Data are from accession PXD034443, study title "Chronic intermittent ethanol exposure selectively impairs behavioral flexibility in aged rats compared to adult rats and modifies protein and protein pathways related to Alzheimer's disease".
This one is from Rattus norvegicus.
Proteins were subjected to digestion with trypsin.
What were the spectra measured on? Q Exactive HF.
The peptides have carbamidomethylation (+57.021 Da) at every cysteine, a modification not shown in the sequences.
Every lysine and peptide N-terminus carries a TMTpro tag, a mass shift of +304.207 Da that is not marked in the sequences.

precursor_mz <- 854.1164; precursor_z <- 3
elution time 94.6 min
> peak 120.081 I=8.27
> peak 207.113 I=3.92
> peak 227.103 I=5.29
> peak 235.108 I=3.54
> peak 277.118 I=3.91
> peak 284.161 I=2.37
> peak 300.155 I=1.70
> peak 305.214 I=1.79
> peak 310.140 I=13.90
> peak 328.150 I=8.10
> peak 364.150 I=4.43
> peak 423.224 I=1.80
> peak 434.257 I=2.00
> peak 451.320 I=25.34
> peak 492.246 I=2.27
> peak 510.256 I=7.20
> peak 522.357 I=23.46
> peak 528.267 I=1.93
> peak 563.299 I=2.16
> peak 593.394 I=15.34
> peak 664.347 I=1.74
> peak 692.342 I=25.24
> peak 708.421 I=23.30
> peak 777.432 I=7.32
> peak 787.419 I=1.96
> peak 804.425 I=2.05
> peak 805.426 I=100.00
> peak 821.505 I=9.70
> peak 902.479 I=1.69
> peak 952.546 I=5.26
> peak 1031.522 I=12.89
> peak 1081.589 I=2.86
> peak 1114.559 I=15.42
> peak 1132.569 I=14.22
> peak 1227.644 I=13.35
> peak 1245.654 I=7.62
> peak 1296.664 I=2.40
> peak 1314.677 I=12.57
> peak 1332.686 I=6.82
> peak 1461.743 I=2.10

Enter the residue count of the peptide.
Its length is 17 residues.

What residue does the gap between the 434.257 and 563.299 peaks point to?
The step is 129.042; glutamate (E) has residue mass 129.043 and matches it.

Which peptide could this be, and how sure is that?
{"EEEIPETISFEMLDAAK": "99%"}

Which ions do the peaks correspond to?
805.426 b4; 451.320 y1; 692.342 b3; 522.357 y2; 708.421 y4; 1114.559 b7-H2O; 593.394 y3; 1132.569 b7; 310.140 int(PET-H2O); 1227.644 b8-H2O; 1031.522 b6; 1314.677 b9-H2O; 821.505 y5; 120.081 imm F; 328.150 int(PET); 1245.654 b8; 777.432 a4; 1332.686 b9; 227.103 int(PE); 952.546 y6; 364.150 int(SFE); 207.113 int(SF-CO); 277.118 int(FE); 235.108 int(SF); 1081.589 y7; 563.299 b2; 1461.743 b10-H2O; 434.257 b1; 787.419 b4-H2O; 528.267 int(PETIS); 305.214 cleaved tag; 664.347 a3; 300.155 int(LDA); 902.479 b5